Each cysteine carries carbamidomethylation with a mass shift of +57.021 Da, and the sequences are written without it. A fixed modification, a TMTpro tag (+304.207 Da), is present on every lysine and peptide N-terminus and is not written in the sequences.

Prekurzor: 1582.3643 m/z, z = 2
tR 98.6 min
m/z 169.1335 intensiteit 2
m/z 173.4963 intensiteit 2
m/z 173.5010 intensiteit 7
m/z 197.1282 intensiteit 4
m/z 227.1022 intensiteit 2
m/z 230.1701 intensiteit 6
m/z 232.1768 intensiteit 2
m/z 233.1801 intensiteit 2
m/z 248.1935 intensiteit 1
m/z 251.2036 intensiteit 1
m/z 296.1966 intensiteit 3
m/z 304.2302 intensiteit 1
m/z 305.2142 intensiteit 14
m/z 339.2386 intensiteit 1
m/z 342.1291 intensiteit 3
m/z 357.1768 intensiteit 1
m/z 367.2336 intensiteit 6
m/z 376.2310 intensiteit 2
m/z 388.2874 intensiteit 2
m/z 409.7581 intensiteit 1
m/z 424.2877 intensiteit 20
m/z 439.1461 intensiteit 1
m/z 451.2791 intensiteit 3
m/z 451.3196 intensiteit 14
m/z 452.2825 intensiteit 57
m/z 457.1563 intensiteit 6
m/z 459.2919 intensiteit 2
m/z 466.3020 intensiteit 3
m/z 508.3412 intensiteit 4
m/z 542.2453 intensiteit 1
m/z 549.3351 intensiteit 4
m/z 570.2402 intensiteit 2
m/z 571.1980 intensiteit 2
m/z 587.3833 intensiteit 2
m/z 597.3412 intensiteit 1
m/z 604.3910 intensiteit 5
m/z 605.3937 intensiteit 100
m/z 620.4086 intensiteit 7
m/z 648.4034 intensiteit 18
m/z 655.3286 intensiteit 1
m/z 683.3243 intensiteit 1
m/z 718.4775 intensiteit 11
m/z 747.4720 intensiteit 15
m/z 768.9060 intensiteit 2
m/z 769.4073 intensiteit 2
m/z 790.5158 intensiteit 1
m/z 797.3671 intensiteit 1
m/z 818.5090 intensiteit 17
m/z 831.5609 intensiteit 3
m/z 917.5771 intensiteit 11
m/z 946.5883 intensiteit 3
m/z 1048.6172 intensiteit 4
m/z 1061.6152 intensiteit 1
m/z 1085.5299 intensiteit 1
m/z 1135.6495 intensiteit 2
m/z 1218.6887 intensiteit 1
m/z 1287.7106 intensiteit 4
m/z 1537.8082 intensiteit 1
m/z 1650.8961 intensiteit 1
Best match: FPVVAVMSTGNELLNPEDDLLPGK
Confidence: 99%
Mods: only the fixed ones
Formula: C130[13C]14H233N29[15N]4O43S
Theoretical neutral mass: 3162.7132 Da
Error: +0.3 ppm
Matched intensity: 87%
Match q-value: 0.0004
From protein: Gephyrin (Gphn, Q03555)
Position in protein: 530-553
Taxon: Rattus norvegicus
Residues the ladder does not order: T9-N15, P16-E17
Assignments: 169.1335 internal-PV-CO | 197.1282 internal-PV | 227.1022 internal-PE | 296.1966 internal-PVV | 305.2142 cleaved tag | 342.1291 internal-PED | 357.1768 internal-NEL | 367.2336 internal-PVVA | 424.2877 a1+ | 451.3196 y1+ | 452.2825 b1+ | 457.1563 internal-PEDD | 466.3020 internal-PVVAV | 508.3412 y2+ | 549.3351 b2+ | 570.2402 internal-PEDDL | 587.3833 y3-H2O+ | 597.3412 internal-PVVAVM | 605.3937 y3+ | 620.4086 a3+ | 648.4034 b3+ | 683.3243 internal-PEDDLL | 718.4775 y4+ | 747.4720 b4+ | 790.5158 a5+ | 818.5090 b5+ | 831.5609 y5+ | 917.5771 b6+ | 946.5883 y6+ | 1048.6172 b7+ | 1061.6152 y7+ | 1135.6495 b8+ | 1218.6887 b9-H2O+ | 1287.7106 y9+

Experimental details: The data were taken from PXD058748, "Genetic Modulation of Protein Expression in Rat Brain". Sample from Rattus norvegicus. Sample details: material: whole brain. Digestion was done with trypsin. MS instrument: Orbitrap Fusion | fragmentation: HCD.